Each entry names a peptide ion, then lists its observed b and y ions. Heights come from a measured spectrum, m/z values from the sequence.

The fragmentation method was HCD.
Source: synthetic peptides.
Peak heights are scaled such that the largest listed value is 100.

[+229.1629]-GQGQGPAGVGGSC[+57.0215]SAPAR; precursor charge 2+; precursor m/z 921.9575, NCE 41
175.12 80 y1
287.19 74 b1
343.21 63 y3
414.25 43 y4
415.25 85 b2
472.27 55 b3
501.28 16 y5
600.33 100 b4
657.35 92 b5
661.31 20 y6
748.34 9 y7
754.40 12 b6
805.36 19 y8
825.44 49 b7
862.38 47 y9
882.46 61 b8
961.45 13 y10
981.53 33 b9
1018.47 39 y11
1089.51 10 y12
1186.56 24 y13
1243.58 42 y14
1429.67 15 b14

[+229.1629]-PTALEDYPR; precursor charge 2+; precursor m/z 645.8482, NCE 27
175.12 9 y1
272.17 8 y2
428.27 3 b2
435.24 100 y3
499.31 4 b3
550.26 9 y4
612.39 6 b4
679.30 1 y5
741.43 10 b5
792.39 2 y6
856.46 63 b6
863.43 2 y7
964.47 2 y8
1019.52 8 b7

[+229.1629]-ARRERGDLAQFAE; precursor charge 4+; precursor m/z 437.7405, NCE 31
148.06 25 y1
219.10 7 y2
307.21 7 b3²⁺
357.54 5 b7³⁺
395.23 3 b8³⁺
418.91 15 b9³⁺
449.78 2 b5²⁺
461.60 100 b10³⁺
510.62 30 b11³⁺
534.30 9 b12³⁺
535.80 3 b7²⁺
627.87 6 b9²⁺
691.89 30 b10²⁺
765.43 5 b11²⁺

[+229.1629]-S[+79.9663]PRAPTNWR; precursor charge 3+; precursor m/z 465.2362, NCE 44
175.12 100 y1
325.66 32 b3²⁺
337.17 15 y5²⁺
361.20 20 y2
372.69 2 y6²⁺
397.17 54 b1
450.74 6 y7²⁺
460.23 3 b6²⁺
475.24 23 y3
499.27 83 y8²⁺
576.29 43 y4
673.34 93 y5
744.38 63 y6

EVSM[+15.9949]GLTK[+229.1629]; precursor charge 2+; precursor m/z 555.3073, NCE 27
229.12 6 b2
316.15 4 b3
376.28 36 y1
397.74 16 y5²⁺
441.25 57 y6²⁺
463.19 4 b4
477.32 100 y2
490.79 2 y7²⁺
520.21 4 b5
590.41 19 y3
633.29 7 b6
647.43 57 y4
734.34 2 b7
794.46 7 y5
881.50 11 y6

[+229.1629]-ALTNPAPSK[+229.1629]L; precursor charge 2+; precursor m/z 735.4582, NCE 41
301.21 55 b1
414.29 38 b2
489.36 8 y2
515.34 34 b3
576.39 9 y3
585.36 6 y9²⁺
629.38 61 b4
673.44 100 y4
726.43 14 b5
744.48 16 y5
797.47 23 b6
841.53 55 y6
955.58 11 y7
1056.63 12 y8